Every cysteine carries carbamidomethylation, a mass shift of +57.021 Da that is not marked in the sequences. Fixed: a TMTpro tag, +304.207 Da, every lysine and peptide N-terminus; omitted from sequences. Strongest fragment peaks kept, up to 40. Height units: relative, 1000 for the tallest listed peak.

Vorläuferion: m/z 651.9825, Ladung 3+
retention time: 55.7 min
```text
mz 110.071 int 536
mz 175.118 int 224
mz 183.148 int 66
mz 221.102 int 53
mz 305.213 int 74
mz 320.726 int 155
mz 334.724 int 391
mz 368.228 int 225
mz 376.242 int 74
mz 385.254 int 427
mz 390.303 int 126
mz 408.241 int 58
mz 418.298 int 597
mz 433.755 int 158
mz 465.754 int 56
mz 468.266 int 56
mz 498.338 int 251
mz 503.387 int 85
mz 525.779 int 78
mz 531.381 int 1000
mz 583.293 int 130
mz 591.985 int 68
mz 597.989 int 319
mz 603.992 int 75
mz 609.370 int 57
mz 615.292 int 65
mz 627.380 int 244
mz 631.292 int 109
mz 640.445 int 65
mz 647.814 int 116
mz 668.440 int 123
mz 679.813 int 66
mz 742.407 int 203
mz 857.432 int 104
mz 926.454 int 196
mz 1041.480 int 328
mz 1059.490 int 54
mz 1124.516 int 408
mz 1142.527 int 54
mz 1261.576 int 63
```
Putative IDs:
1. LLHM[+15.9949]DS[+79.9663]DDEIPIR, 99%
Theoretical neutral mass: 1952.9239 Da
Intensity explained: 73%
Protein: Centrosome and spindle pole-associated protein 1 (CSPP1, Q1MSJ5)
Protein positions: 961-973
Organism: Homo sapiens
Measured neutral mass: 1952.926 Da
What each peak is: 531.38 -> b2, 418.30 -> b1, 110.07 -> imm. H, 385.25 -> y3, 334.72 -> b3++, 1041.48 -> y9-H3PO4, 498.34 -> y4, 627.38 -> y5, 368.23 -> y3-NH3, 175.12 -> y1, 742.41 -> y6, 926.45 -> y8-H3PO4, 390.30 -> a1, 668.44 -> b3, 857.43 -> y7, 503.39 -> a2, 305.21 -> tag ion, 679.81 -> b9-H3PO4++, 640.45 -> a3, 615.29 -> b8-H3PO4++, 408.24 -> b4++, 609.37 -> y5-H2O, 465.75 -> b5++

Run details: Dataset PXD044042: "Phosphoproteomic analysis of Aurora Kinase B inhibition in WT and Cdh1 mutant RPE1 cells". Sample organism: Homo sapiens. Recorded for this sample: strain: RPE1; material: cells; tmt mix: wild type and Cdh1 mutant, barasertib and untreated. Protease for the digest: trypsin. Recorded with HCD fragmentation (instrument: Orbitrap Eclipse).